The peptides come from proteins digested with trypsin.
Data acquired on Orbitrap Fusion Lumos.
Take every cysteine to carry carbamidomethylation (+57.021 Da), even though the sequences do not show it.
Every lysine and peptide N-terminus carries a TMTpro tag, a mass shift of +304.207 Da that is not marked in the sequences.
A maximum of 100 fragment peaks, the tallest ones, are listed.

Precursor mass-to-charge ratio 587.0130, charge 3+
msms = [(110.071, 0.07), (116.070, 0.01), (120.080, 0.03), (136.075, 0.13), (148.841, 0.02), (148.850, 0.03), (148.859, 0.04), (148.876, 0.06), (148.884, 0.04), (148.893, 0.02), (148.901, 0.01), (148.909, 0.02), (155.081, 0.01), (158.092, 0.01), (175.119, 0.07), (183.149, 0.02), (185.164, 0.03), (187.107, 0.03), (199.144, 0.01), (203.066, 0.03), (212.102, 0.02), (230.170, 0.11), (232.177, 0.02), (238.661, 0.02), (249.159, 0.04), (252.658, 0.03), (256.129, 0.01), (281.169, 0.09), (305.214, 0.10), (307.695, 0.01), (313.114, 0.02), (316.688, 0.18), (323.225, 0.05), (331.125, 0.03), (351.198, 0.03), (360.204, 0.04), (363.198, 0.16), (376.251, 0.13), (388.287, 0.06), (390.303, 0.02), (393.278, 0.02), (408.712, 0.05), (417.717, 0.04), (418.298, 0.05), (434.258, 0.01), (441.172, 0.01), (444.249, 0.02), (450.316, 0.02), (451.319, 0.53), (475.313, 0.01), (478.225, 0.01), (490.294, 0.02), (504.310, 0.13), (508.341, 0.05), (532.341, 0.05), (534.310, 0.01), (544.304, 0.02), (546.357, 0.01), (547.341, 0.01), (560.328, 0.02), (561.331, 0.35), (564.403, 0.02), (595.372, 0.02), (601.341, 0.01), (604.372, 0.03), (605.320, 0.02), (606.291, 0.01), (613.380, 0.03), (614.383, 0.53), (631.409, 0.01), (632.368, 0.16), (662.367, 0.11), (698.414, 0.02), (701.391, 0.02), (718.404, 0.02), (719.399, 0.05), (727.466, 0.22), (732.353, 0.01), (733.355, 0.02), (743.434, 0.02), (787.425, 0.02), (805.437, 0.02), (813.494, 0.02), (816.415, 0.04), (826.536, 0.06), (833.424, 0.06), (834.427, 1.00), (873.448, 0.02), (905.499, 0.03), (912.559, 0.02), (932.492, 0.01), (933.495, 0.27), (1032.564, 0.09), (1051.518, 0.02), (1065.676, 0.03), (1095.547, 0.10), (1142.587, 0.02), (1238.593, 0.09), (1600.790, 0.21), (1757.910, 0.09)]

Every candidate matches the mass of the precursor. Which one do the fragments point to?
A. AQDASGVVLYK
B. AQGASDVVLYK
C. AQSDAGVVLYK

The answer is B, AQGASDVVLYK.

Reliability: 99%
Peak labels: 136.075: Y immonium | 199.144: int(VV) | 203.066: int(SD) | 305.214: tag ion | 307.695: y2^2 | 331.125: int(GASD) | 376.251: b1 | 451.319: y1 | 504.310: b2 | 544.304: b3-NH3 | 561.331: b3 | 604.372: a4 | 614.383: y2 | 632.368: b4 | 701.391: b5-H2O | 719.399: b5 | 727.466: y3 | 816.415: b6-H2O | 826.536: y4 | 834.427: b6 | 905.499: a7 | 933.495: b7 | 1032.564: b8